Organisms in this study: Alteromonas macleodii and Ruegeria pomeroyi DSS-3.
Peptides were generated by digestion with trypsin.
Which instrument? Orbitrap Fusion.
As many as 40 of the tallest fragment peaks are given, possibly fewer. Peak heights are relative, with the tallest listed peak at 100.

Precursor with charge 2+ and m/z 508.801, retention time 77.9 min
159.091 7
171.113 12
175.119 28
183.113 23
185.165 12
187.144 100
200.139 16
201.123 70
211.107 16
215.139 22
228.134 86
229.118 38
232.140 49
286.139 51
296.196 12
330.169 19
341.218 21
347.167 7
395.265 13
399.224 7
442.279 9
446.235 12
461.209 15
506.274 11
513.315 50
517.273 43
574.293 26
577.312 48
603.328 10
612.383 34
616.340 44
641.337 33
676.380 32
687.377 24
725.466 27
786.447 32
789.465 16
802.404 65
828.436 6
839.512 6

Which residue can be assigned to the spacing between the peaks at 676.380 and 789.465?
Between the peaks lies a gap of 113.085, matching leucine or isoleucine (L/I), for which the residue mass is 113.084.

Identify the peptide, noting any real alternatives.
LNLVAAM[+15.9949]IR (firm, 99%)

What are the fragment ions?
175.119 y1; 200.139 a2; 211.107 b2-17; 228.134 b2; 341.218 b3; 442.279 y4-64; 506.274 y4; 513.315 y5-64; 577.312 y5; 612.383 y6-64; 676.380 y6; 725.466 y7-64; 789.465 y7; 839.512 y8-64
Likely co-fragmented peptide: DLGLVAVDRG [z=2] - 229.118 b2; 232.140 y2; 286.139 b3; 347.167 y3; 399.224 b4; 446.235 y4; 517.273 y5; 616.340 y6; 786.447 y8